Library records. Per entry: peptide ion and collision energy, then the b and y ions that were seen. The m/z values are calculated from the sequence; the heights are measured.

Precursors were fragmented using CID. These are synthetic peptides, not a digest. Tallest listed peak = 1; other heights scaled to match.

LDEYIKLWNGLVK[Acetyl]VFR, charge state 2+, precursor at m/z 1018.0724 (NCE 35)
[322.187,0.05] [y(2)]
[358.161,0.02] [b(3)]
[421.256,0.07] [y(3)]
[521.224,0.19] [b(4)]
[591.361,0.18] [y(4)]
[634.308,0.14] [b(5)]
[690.430,0.15] [y(5)]
[701.422,0.20] [y(11) 2+]
[757.964,0.06] [y(12) 2+]
[762.403,0.06] [b(6)]
[803.514,0.05] [y(6)]
[839.496,0.12] [y(13) 2+]
[857.482,0.16] [b(14) 2+]
[860.535,0.33] [y(7)]
[875.487,0.47] [b(7)]
[904.017,0.59] [y(14) 2+]
[961.530,0.03] [y(15) 2+]
[974.578,0.49] [y(8)]
[1061.567,0.18] [b(8)]
[1160.657,1.00] [y(9)]
[1175.609,0.08] [b(9)]
[1232.631,0.02] [b(10)]
[1273.742,0.66] [y(10)]
[1345.715,0.02] [b(11)]
[1401.837,0.33] [y(11)]
[1444.783,0.05] [b(12)]
[1514.921,0.06] [y(12)]
[1614.889,0.04] [b(13)]
[1713.957,0.04] [b(14)]
[1861.026,0.02] [b(15)]

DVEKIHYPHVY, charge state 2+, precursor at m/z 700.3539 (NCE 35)
[215.103,0.01] [b(2)]
[281.150,0.02] [y(2)]
[344.145,0.02] [b(3)]
[418.208,0.11] [y(3)]
[472.240,0.04] [b(4)]
[515.261,0.27] [y(4)]
[528.785,0.07] [y(8) 2+]
[560.283,0.17] [b(9) 2+]
[585.324,0.13] [b(5)]
[593.306,0.07] [y(9) 2+]
[609.817,1.00] [b(10) 2+]
[642.840,0.12] [y(10) 2+]
[678.325,0.22] [y(5)]
[722.383,0.20] [b(6)]
[815.383,0.20] [y(6)]
[885.446,0.33] [b(7)]
[928.468,0.12] [y(7)]
[982.499,0.02] [b(8)]
[1056.562,0.04] [y(8)]
[1119.558,0.06] [b(9)]
[1185.605,0.02] [y(9)]

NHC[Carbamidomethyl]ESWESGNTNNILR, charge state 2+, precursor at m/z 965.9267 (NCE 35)
[288.203,0.04] [y(2)]
[401.287,0.05] [y(3)]
[412.140,0.11] [b(3)]
[515.330,0.09] [y(4)]
[541.182,0.15] [b(4)]
[628.214,0.12] [b(5)]
[629.373,0.17] [y(5)]
[730.421,0.21] [y(6)]
[814.294,0.17] [b(6)]
[840.376,0.11] [y(14) 2+]
[844.464,0.16] [y(7)]
[878.871,0.01] [b(15) 2+]
[901.485,0.49] [y(8)]
[908.905,0.53] [y(15) 2+]
[943.336,0.51] [b(7)]
[988.517,1.00] [y(9)]
[1030.368,0.17] [b(8)]
[1087.390,0.05] [b(9)]
[1117.560,0.71] [y(10)]
[1201.433,0.12] [b(10)]
[1302.480,0.06] [b(11)]
[1303.639,0.39] [y(11)]
[1390.671,0.50] [y(12)]
[1416.523,0.05] [b(12)]
[1519.714,0.31] [y(13)]
[1530.566,0.03] [b(13)]
[1643.650,0.08] [b(14)]
[1679.744,0.51] [y(14)]
[1756.734,0.11] [b(15)]

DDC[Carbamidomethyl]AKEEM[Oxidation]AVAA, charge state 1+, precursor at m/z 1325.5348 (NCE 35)
[462.129,0.03] [b(4)]
[590.224,0.07] [b(5)]
[719.266,0.17] [b(6)]
[848.309,0.18] [b(7)]
[864.413,0.05] [y(8)]
[935.450,0.12] [y(9)]
[995.344,0.10] [b(8)]
[1066.382,0.23] [b(9)]
[1095.481,0.24] [y(10)]
[1165.450,1.00] [b(10)]
[1210.508,0.15] [y(11)]
[1236.487,0.79] [b(11)]

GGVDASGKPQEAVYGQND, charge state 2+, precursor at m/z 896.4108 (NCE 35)
[329.146,0.01] [b(4)]
[376.146,0.02] [y(3)]
[400.183,0.04] [b(5)]
[433.168,0.11] [y(4)]
[487.215,0.03] [b(6)]
[544.236,0.05] [b(7)]
[596.231,0.50] [y(5)]
[598.799,0.04] [b(13) 2+]
[672.331,0.21] [b(8)]
[680.331,0.06] [b(14) 2+]
[695.299,0.12] [y(6)]
[708.841,0.03] [b(15) 2+]
[732.342,0.06] [y(14) 2+]
[766.337,0.11] [y(7)]
[769.384,0.01] [b(9)]
[772.871,0.18] [b(16) 2+]
[789.855,0.02] [y(15) 2+]
[829.892,0.31] [b(17) 2+]
[1026.485,0.12] [b(11)]
[1097.522,0.17] [b(12)]
[1120.491,0.41] [y(10)]
[1196.591,1.00] [b(13)]
[1248.585,0.04] [y(11)]
[1305.607,0.08] [y(12)]
[1359.654,0.45] [b(14)]
[1392.639,0.08] [y(13)]
[1416.675,0.07] [b(15)]
[1463.676,0.01] [y(14)]
[1544.734,0.03] [b(16)]

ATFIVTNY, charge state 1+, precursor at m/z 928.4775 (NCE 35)
[296.124,0.06] [y(2)]
[320.160,0.05] [b(3)]
[397.172,0.07] [y(3)]
[433.245,0.45] [b(4)]
[496.240,0.23] [y(4)]
[532.313,0.86] [b(5)]
[609.324,0.11] [y(5)]
[633.361,0.45] [b(6)]
[747.404,1.00] [b(7)]
[756.393,0.15] [y(6)]
[857.440,0.04] [y(7)]

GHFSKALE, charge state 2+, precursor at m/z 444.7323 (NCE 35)
[148.060,0.07] [y(1)]
[195.088,0.68] [b(2)]
[261.145,0.07] [y(2)]
[332.182,0.01] [y(3)]
[342.156,0.24] [b(3)]
[347.692,0.02] [y(6) 2+]
[371.206,0.43] [b(7) 2+]
[416.222,0.16] [y(7) 2+]
[429.188,0.06] [b(4)]
[460.277,0.03] [y(4)]
[547.309,0.44] [y(5)]
[557.283,0.07] [b(5)]
[628.320,0.07] [b(6)]
[694.377,1.00] [y(6)]
[741.404,0.16] [b(7)]

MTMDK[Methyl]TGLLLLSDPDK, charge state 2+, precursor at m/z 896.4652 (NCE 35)
[262.140,0.01] [y(2)]
[359.193,0.54] [y(3)]
[446.717,0.01] [b(8) 2+]
[450.755,0.01] [y(8) 2+]
[474.219,0.07] [y(4)]
[479.163,0.03] [b(4)]
[559.801,0.03] [b(10) 2+]
[561.251,0.13] [y(5)]
[586.332,0.01] [y(11) 2+]
[616.343,0.03] [b(11) 2+]
[621.273,0.04] [b(5)]
[657.387,0.22] [y(12) 2+]
[659.859,0.02] [b(12) 2+]
[674.336,0.16] [y(6)]
[714.901,0.04] [y(13) 2+]
[717.373,0.02] [b(13) 2+]
[722.321,0.10] [b(6)]
[765.899,0.04] [b(14) 2+]
[779.343,0.07] [b(7)]
[780.421,0.13] [y(14) 2+]
[787.420,0.19] [y(7)]
[823.412,0.05] [b(15) 2+]
[830.945,0.08] [y(15) 2+]
[1005.511,0.20] [b(9)]
[1013.588,0.07] [y(9)]
[1070.609,0.21] [y(10)]
[1118.595,0.24] [b(10)]
[1171.657,0.20] [y(11)]
[1231.679,0.24] [b(11)]
[1313.767,0.05] [y(12)]
[1318.711,0.10] [b(12)]
[1428.794,0.03] [y(13)]
[1433.738,1.00] [b(13)]
[1559.835,0.02] [y(14)]
[1645.818,0.10] [b(15)]

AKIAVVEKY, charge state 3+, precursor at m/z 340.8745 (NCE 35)
[182.081,0.11] [y(1)]
[200.139,0.03] [b(2)]
[220.113,0.18] [y(3) 2+]
[242.168,0.38] [b(5) 2+]
[269.647,1.00] [y(4) 2+]
[291.702,0.51] [b(6) 2+]
[310.176,0.05] [y(2)]
[313.223,0.05] [b(3)]
[319.181,0.07] [y(5) 2+]
[356.224,0.04] [b(7) 2+]
[384.261,0.20] [b(4)]
[411.242,0.10] [y(7) 2+]
[420.271,0.13] [b(8) 2+]
[439.219,0.78] [y(3)]
[475.289,0.02] [y(8) 2+]
[483.329,0.70] [b(5)]
[538.287,0.75] [y(4)]
[582.397,0.03] [b(6)]
[637.356,0.01] [y(5)]

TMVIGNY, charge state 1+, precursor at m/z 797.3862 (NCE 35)
[233.095,0.09] [b(2)]
[296.124,0.12] [y(2)]
[332.164,0.45] [b(3)]
[353.146,0.11] [y(3)]
[445.248,0.44] [b(4)]
[466.230,1.00] [y(4)]
[502.269,0.26] [b(5)]
[565.298,0.55] [y(5)]
[616.312,0.91] [b(6)]
[696.339,0.02] [y(6)]